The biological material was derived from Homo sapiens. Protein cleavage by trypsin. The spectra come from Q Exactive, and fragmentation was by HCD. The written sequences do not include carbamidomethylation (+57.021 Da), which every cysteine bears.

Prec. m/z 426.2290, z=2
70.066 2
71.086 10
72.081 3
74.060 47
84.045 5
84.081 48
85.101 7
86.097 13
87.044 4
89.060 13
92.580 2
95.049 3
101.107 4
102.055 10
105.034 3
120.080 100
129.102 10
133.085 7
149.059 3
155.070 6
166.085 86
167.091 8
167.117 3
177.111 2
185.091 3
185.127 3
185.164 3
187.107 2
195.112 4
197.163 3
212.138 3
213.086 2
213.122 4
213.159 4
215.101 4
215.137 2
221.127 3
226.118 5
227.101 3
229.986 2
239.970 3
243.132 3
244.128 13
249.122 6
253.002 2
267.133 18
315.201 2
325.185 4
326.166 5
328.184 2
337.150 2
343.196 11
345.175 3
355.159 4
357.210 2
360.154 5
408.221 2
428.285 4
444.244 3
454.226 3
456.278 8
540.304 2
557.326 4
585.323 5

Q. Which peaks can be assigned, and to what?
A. 166.09 (y1) | 267.13 (y2) | 244.13 (b2) | 343.20 (b3) | 456.28 (b4) | 585.32 (b5) | 249.12 (y2-H2O) | 226.12 (b2-H2O) | 227.10 (b2-NH3) | 325.19 (b3-H2O) | 326.17 (b3-NH3) | 101.11 (a1) | 315.20 (a3) | 428.29 (a4) | 557.33 (a5) | 185.16 (int(VL-CO)) | 187.11 (int(DV-CO)) | 213.16 (int(VL)) | 215.10 (int(DV)) | 215.14 (int(LE-CO)) | 243.13 (int(LE)) | 328.18 (int(DVL)) | 72.08 (Imm-V) | 74.06 (Imm-T) | 84.05 (Imm-E-H2O) | 84.08 (Imm-K-NH3) | 86.10 (Imm-L/I) | 102.06 (Imm-E) | 120.08 (Imm-F) | 167.09 (y1 isotope)

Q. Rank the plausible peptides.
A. {"KDVLETF": 0.95}